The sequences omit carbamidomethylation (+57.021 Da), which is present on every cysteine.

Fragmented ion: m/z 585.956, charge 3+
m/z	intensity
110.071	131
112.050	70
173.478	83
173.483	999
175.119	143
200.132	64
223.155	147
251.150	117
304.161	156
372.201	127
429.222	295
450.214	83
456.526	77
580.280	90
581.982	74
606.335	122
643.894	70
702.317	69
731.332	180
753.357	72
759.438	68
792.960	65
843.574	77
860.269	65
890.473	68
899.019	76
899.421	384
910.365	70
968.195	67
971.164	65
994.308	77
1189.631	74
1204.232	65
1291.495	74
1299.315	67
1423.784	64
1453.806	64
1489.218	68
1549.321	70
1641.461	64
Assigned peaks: 899.421 y9 | 429.222 b7^2 | 731.332 y7 | 304.161 y2 | 223.155 a2 | 175.119 y1 | 110.071 imm H | 372.201 b6^2 | 606.335 b5 | 251.150 b2 | 580.280 prec-17^3 | 450.214 y9^2 | 753.357 y14^2
First choice: HINLQHNPAGPGTDER
Match probability: 0.90
Not ruled out: none close
Mods: none
Elemental formula: C73H114N26O25
Calculated monoisotopic mass: 1754.8448 Da
Species: Chlamydomonas reinhardtii
Observed mass: 1754.846 Da
Order not shown by the fragments: H1-I2, N3-Q5, P8-A9, G10-D14

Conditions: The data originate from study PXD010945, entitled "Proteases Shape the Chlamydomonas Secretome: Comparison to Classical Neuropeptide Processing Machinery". Taxon: Chlamydomonas reinhardtii. Recorded for this sample: material: soluble secretome of mating gametes; extract: SDS-PAGE gel slice, tryptic digest. Digestion enzyme: trypsin. Measured on Orbitrap Fusion (HCD).